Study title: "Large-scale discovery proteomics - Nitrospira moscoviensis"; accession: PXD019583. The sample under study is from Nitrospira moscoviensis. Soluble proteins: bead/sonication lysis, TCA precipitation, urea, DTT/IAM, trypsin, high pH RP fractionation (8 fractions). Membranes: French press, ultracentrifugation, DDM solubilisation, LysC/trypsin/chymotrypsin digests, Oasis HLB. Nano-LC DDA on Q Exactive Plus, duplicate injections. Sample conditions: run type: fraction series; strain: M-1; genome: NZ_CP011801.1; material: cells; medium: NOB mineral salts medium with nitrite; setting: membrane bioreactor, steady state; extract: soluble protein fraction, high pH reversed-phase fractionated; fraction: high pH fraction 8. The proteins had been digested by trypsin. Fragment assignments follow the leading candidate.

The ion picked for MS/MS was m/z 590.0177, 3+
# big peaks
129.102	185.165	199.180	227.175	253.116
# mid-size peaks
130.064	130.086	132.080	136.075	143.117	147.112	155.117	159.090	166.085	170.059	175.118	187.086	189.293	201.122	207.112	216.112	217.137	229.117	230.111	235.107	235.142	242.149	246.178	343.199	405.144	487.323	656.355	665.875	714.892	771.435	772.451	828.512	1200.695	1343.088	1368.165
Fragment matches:
y1+	147.112
y2+	246.178
y4+	487.323
y7+	828.512
y10+	1200.695
y12++	714.892
y13++	771.435
b2+	227.175
y1-H2O+	129.102
y1-NH3+	130.086
y11-H2O++	656.355
a2+	199.180
Call: ILIVEDEKDILQLVK
Est. probability: 99%
Runners-up: -
Modifications: none | Calculated mass: 1767.0394 Da | Bond coverage: 7 of 14 | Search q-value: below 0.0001 | Protein match: DNA-binding response regulator in two-component regulatory system with PhoR (Or CreC) (phoB, A0A0K2G852) | Location: 9-23 | Residues the ladder does not order: V4-E5, D6-K8, D9-L11, Q12-L13